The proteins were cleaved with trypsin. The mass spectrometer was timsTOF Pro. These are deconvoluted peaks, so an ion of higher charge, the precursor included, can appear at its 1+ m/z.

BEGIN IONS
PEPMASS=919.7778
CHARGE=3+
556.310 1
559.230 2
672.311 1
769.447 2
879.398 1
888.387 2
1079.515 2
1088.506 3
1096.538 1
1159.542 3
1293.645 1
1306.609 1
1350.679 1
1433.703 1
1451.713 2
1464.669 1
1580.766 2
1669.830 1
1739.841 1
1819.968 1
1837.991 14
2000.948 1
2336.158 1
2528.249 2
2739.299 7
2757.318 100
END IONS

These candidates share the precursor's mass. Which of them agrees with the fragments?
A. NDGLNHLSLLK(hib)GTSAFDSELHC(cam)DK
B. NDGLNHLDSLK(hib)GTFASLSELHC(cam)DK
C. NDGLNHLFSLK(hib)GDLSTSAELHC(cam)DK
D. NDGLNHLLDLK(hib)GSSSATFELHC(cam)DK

Candidate B, NDGLNHLDSLK(hib)GTFASLSELHC(cam)DK. Matched ions (b and y): 5 for A, 15 for B, 4 for C and 4 for D.

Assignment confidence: 90%
Assigned peaks:
| m/z | ion |
|---|---|
| 559.23 | y4 |
| 672.31 | y5 |
| 879.40 | b8 |
| 888.39 | y7 |
| 1079.52 | b10 |
| 1088.51 | y9 |
| 1159.54 | y10 |
| 1293.65 | b11 |
| 1306.61 | y11 |
| 1350.68 | b12 |
| 1433.70 | b13-18 |
| 1451.71 | b13 |
| 1464.67 | y13 |
| 1580.77 | b14-18 |
| 1669.83 | b15 |
| 1739.84 | b16-17 |
| 2336.16 | b21 |
| 2528.25 | y22 |
| 2757.32 | parent |